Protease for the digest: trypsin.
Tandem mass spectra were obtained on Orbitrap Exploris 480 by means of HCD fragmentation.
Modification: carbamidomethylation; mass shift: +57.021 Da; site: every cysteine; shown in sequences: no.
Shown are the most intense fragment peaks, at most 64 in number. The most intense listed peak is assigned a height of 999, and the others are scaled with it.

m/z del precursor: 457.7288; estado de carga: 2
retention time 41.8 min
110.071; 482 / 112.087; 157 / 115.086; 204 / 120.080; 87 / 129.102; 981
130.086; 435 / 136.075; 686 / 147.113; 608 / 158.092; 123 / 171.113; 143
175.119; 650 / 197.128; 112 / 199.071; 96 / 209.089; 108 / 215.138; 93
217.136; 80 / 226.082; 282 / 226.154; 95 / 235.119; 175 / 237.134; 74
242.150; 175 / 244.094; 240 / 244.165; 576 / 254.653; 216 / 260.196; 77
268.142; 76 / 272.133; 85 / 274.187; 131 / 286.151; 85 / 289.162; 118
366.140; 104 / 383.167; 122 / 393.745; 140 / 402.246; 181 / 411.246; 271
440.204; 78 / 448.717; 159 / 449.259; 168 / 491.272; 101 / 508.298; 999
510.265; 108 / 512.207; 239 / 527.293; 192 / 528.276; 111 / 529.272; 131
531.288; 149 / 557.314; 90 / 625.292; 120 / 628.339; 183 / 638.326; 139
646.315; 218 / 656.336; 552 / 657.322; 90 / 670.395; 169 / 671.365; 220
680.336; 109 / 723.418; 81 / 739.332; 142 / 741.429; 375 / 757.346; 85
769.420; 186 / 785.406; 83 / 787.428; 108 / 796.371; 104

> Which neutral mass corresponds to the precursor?
In daltons, 913.443, from (m/z − 1.00728) × 2.

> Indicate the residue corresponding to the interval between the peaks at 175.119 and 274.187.
Between the peaks lies a gap of 99.068, matching valine (V), for which the residue mass is 99.068.

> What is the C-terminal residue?
Arginine, symbol R.

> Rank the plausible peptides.
ENYPHVR, probability 0.99

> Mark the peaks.
y(1) at 175.119 | y(2) at 274.187 | y(3) at 411.246 | y(4) at 508.298 | y(4)^2 at 254.653 | y(5) at 671.365 | y(6) at 785.406 | b(2) at 244.094 | y(1)-NH3 at 158.092 | y(4)-NH3 at 491.272 | b(2)-H2O at 226.082 | p-H2O^2 at 448.717 | H immonium at 110.071 | R-NH3 immonium at 112.087 | Y immonium at 136.075

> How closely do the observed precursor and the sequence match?
Referenced to the computed m/z of 457.7276, the error is +2.7 ppm.

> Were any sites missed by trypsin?
Zero.

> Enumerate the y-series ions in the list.
y1, y2, y3, y4, y5 and y6.

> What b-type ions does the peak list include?
b2.